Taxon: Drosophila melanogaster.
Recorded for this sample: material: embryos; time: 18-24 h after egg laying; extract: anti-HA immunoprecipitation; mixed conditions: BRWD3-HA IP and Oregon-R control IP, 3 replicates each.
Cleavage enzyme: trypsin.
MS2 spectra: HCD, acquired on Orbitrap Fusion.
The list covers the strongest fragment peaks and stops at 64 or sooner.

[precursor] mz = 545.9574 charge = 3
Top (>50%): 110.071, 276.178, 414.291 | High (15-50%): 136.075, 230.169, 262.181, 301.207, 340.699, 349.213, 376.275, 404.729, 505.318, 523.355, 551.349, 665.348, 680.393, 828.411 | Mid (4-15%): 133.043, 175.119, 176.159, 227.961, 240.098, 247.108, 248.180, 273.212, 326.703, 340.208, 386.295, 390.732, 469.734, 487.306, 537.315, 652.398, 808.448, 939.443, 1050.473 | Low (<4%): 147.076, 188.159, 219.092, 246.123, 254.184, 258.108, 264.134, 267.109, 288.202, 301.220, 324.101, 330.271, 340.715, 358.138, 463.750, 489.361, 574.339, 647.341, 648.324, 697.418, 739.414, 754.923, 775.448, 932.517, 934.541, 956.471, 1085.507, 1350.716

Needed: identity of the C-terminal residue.
Lysine (K).

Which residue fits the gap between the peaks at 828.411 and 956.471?
Observed 128.060, residue mass 128.059, matched to glutamine (Q).

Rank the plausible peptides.
- (+229.16)-ALHEQYC(+57.02)EK(+229.16) - 0.99

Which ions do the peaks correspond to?
mz,ion
110.071,imm(H)
133.043,imm(C(cam))
136.075,imm(Y)
230.169,intact tag
240.098,int. EQ-H2O
258.108,int. EQ
267.109,int. HE
273.212,a1
276.178,b3++
301.207,b1
324.101,int. YC(+57.02)
340.699,b4++
376.275,y1
386.295,a2
404.729,b5++
414.291,b2
469.734,y5-H2O++
487.306,y2-H2O
505.318,y2
523.355,a3
551.349,b3
647.341,y3-H2O
648.324,y3-NH3
652.398,a4
665.348,y3
680.393,b4
808.448,b5
828.411,y4
939.443,y5-NH3
956.471,y5
1085.507,y6

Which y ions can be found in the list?
y1, y2, y3, y4, y5 and y6.